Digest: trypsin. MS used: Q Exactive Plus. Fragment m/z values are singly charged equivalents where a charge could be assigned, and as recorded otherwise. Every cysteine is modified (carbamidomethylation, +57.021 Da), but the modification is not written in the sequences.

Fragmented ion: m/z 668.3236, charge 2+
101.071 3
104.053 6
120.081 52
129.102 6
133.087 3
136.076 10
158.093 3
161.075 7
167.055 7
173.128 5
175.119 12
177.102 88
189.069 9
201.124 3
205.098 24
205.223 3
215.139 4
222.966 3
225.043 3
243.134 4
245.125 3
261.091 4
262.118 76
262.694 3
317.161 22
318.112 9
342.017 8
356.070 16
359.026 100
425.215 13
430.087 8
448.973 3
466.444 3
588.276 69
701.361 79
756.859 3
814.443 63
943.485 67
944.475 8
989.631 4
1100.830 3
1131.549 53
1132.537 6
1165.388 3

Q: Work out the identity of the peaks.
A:
y(1) 175.119
y(3) 425.215
y(4) 588.276
y(5) 701.361
y(6) 814.443
y(7) 943.485
y(9) 1131.549
b(2) 205.098
b(3) 262.118
y(1)-NH3 158.093
y(2)-NH3 245.125
a(2) 177.102
GM-CO internal 161.075
GM internal 189.069
EI-CO internal 215.139
EI internal 243.134
ME internal 261.091
GME internal 318.112
Imm-M 104.053
Imm-F 120.081
Imm-Y 136.076

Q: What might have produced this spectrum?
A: GFGMEILYYSR (99%)

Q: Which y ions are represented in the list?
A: y1, y3, y4, y5, y6, y7 and y9.

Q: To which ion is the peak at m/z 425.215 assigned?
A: m/z 425.215, ion y(3), the last 3 residues (YSR), charge 1+.